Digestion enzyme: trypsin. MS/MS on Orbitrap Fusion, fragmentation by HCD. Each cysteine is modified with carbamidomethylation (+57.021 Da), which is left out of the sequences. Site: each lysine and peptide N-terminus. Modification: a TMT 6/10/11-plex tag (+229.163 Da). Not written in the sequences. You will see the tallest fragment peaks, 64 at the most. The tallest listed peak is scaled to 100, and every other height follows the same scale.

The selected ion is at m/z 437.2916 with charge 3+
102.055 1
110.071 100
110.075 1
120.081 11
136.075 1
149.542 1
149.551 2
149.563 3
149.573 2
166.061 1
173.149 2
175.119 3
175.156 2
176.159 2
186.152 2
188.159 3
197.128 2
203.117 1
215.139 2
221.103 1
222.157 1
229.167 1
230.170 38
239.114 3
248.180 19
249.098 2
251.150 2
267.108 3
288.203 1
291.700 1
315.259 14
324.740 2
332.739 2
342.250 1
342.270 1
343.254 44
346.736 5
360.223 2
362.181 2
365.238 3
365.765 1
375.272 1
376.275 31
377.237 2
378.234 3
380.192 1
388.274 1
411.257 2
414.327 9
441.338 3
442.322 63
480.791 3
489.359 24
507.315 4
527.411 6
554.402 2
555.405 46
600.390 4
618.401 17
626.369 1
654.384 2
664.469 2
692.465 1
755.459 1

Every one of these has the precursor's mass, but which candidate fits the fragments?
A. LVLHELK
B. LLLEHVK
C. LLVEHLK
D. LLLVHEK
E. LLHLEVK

Result: A, LVLHELK. Matched b and y ions: 11 for A, 2 for B, 7 for C, 2 for D and 2 for E.

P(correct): 99%
Annotation:
imm(E): 102.055
imm(H): 110.071
cleaved tag: 230.170
internal-HE-CO: 239.114
internal-HE-H2O: 249.098
internal-LH: 251.150
internal-HE: 267.108
a1: 315.259
b1: 343.254
b4++: 346.736
internal-LHE-H2O: 362.181
y1: 376.275
y4++: 378.234
internal-LHE: 380.192
b5++: 411.257
a2: 414.327
b2: 442.322
y2: 489.359
a3: 527.411
b3: 555.405
y3-H2O: 600.390
y3: 618.401
a4: 664.469
b4: 692.465
y4: 755.459